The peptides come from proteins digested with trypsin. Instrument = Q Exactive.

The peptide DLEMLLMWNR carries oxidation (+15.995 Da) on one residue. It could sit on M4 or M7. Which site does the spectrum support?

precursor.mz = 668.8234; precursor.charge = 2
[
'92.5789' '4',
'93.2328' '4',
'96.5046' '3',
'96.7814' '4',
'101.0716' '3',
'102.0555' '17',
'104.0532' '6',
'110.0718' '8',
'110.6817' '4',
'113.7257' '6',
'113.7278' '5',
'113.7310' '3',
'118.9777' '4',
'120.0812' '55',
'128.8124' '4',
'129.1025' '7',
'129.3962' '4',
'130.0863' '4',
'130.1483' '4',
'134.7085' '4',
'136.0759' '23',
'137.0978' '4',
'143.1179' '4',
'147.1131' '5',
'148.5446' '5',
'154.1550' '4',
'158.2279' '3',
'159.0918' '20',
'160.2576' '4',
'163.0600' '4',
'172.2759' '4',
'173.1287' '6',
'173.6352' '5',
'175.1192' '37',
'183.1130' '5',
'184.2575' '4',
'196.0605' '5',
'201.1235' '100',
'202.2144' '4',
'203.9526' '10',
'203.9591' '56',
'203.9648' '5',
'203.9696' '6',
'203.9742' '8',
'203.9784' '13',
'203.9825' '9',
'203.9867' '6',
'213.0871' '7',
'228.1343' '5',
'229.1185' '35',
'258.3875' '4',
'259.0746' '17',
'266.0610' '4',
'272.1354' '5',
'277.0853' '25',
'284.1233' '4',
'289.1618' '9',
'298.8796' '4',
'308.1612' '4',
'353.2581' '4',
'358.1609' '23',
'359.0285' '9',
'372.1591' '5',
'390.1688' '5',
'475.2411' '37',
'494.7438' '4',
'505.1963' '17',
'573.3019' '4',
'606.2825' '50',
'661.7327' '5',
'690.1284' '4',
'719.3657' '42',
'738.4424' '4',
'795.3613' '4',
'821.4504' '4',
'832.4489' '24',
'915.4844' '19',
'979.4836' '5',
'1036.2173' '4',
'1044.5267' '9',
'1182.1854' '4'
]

The site turns out to be M4: DLEM[Oxidation]LLMWNR. The modification must be on M4, not on M7, to fit y4+ at 606.2825, y5+ at 719.3657 and y6+ at 832.4489.

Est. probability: 0.99
Fragment annotation: {"102.0555": "imm E", "104.0532": "imm M", "159.0918": "imm W", "175.1192": "y1+", "201.1235": "a2+", "229.1185": "b2+", "259.0746": "int EM[Oxidation]-H2O", "272.1354": "y2-NH3+", "277.0853": "int EM[Oxidation]", "289.1618": "y2+", "358.1609": "b3+", "372.1591": "int LEM[Oxidation]-H2O", "390.1688": "int LEM[Oxidation]", "475.2411": "y3+", "505.1963": "b4+", "606.2825": "y4+", "719.3657": "y5+", "832.4489": "y6+", "915.4844": "y7-CH4SO+", "979.4836": "y7+", "1044.5267": "y8-CH4SO+"}